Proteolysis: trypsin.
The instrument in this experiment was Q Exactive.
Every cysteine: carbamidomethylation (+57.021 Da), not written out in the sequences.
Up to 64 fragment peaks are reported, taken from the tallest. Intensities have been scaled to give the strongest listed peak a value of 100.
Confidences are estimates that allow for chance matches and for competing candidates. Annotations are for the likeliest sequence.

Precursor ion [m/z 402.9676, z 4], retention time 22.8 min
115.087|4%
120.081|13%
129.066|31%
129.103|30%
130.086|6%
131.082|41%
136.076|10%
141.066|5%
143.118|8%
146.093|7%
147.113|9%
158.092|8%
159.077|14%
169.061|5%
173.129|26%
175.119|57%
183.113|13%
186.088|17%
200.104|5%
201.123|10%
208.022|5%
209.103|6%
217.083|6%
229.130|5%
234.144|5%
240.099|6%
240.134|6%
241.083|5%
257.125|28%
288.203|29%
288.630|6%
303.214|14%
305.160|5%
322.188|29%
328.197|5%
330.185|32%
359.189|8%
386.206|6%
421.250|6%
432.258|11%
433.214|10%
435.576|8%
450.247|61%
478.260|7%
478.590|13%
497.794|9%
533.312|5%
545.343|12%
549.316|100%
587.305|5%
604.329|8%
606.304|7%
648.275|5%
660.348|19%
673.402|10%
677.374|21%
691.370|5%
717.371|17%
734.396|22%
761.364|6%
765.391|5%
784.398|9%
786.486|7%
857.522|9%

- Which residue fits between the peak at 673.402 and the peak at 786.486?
  Observed 113.084, residue mass 113.084, matched to leucine or isoleucine (L/I).

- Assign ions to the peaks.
  175.119 y1 +R, 303.214 y2 +K, 432.258 y3 +E, 545.343 y4 +I, 673.402 y5 +Q, 786.486 y6 +L, 857.522 y7 +A, 497.794 y8++ +H, 533.312 y9++ +A, 159.077 b2 +SA, 158.092 y1-NH3, 328.197 y5-H2O++, 141.066 b2-H2O, 131.082 a2

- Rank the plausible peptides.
  SAQEQAHALQIEKR
Posterior probability: 0.99
Probably mixed in: AGQVQFR [z=2] - 129.066 b2, 257.125 b3, 322.188 y2, 450.247 y3, 549.316 y4, 677.374 y5, 734.396 y6